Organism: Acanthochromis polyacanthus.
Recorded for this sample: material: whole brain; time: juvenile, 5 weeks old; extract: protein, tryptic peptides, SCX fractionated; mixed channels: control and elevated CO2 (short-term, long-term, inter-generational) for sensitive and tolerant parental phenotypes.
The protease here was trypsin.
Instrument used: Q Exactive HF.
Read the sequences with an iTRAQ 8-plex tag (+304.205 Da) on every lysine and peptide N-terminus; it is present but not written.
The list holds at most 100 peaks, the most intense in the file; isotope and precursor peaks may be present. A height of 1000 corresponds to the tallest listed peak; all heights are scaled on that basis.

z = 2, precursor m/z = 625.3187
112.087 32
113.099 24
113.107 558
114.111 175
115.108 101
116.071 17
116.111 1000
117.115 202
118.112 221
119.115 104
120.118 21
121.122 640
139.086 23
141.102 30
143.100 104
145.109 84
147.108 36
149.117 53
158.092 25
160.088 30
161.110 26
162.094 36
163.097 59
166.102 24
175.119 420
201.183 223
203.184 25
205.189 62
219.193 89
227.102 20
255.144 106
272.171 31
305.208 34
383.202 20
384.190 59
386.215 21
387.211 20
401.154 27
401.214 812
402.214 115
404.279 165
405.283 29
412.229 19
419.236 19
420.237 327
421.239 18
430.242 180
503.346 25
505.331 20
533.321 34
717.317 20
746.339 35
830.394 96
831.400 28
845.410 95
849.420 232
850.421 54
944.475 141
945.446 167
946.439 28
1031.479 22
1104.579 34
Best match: DIGGSDPER (good, 95%)
Modified residues: only the fixed ones | Chemical formula: C44[13C]7H84N15[15N]O20 | Matched intensity: 72% | Backbone bonds with an ion: 4 of 8 | Source protein: Zgc:152830 (A0A3Q1FQX3) | Residues: 182-190 | Neutral mass: 1248.623 Da | Residues whose order the peaks leave open: G3-D6, P7-E8
Annotation: {"112.09": "Imm-R-NH3", "113.11": "reporter ion", "114.11": "reporter ion", "115.11": "reporter ion", "116.11": "reporter ion", "117.12": "reporter ion", "118.11": "reporter ion", "119.12": "reporter ion", "120.12": "reporter ion", "121.12": "reporter ion", "158.09": "y1-NH3", "175.12": "y1", "227.10": "int(PE)", "305.21": "whole tag", "383.20": "y3-H2O", "384.19": "y3-NH3", "401.21": "y3", "402.21": "y3 isotope", "420.24": "b1", "421.24": "b1 isotope", "505.33": "a2", "533.32": "b2", "717.32": "y7", "830.39": "y8", "831.40": "y8 isotope", "849.42": "b6", "850.42": "b6 isotope"}